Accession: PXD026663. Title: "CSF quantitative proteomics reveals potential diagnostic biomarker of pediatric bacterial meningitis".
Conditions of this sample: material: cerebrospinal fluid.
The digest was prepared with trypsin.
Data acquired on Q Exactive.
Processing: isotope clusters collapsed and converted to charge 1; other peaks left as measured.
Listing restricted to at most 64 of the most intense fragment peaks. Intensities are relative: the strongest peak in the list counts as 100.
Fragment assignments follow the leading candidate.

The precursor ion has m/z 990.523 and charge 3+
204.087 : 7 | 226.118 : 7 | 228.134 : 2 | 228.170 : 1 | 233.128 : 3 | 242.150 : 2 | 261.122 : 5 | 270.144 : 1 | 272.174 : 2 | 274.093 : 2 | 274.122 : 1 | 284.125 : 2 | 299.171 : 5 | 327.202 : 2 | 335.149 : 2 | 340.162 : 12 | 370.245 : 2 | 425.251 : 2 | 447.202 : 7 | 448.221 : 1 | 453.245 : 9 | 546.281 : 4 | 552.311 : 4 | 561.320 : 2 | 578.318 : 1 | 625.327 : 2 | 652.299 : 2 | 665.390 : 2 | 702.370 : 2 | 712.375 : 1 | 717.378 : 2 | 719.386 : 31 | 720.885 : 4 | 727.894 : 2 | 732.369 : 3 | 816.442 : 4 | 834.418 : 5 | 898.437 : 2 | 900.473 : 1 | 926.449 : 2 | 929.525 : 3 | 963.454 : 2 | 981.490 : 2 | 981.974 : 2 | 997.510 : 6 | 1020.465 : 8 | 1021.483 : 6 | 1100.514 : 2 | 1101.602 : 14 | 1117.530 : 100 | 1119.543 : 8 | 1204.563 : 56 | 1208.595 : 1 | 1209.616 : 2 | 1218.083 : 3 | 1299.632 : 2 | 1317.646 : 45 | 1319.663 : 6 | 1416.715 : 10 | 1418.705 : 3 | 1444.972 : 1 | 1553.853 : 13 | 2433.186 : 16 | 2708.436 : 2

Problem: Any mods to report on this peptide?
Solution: Yes. On the peptide: carbamidomethylation on C26.

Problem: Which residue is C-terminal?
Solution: Arginine, R.

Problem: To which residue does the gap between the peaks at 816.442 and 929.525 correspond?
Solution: They sit 113.083 apart, and that matches leucine or isoleucine (L/I) (residue mass 113.084).

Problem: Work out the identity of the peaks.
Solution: int. PQ = 226.118, int. NL = 228.134, b_2 = 228.170, int. PY-CO = 233.128, int. PY = 261.122, int. TAP = 270.144, int. IC[Carbamidomethyl] = 274.122, int. PGE = 284.125, int. NLV = 327.202, y_2 = 335.149, int. PQN = 340.162, b_4 = 370.245, int. PYW = 447.202, int. PQNL = 453.245, int. PQNLV = 552.311, y_4 = 561.320, b_13-NH3^2 = 712.375, y_6 = 719.386, b_13^2 = 720.885, int. PYWITA = 732.369, b_7 = 816.442, y_7 = 834.418, b_8 = 929.525, y_8 = 963.454, y_9 = 1020.465, y_10-NH3 = 1100.514, b_10 = 1101.602, y_10 = 1117.530, y_11 = 1204.563, y_12-H2O = 1299.632, y_12 = 1317.646, y_13 = 1416.715, b_14 = 1553.853

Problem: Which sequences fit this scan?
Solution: VKAAPYWITAPQNLVLSPGEDGTLIC[Carbamidomethyl]R
Match probability: 99%
Runners-up: n/a

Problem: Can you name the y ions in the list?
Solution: y2, y4, y6, y7, y8, y9, y10, y11, y12 and y13.

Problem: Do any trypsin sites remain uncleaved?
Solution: The missed-cleavage count is 1, with no cut after K2.

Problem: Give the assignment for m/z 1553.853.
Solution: m/z 1553.853: b_14, the first 14 residues (VKAAPYWITAPQNL), charge 1+.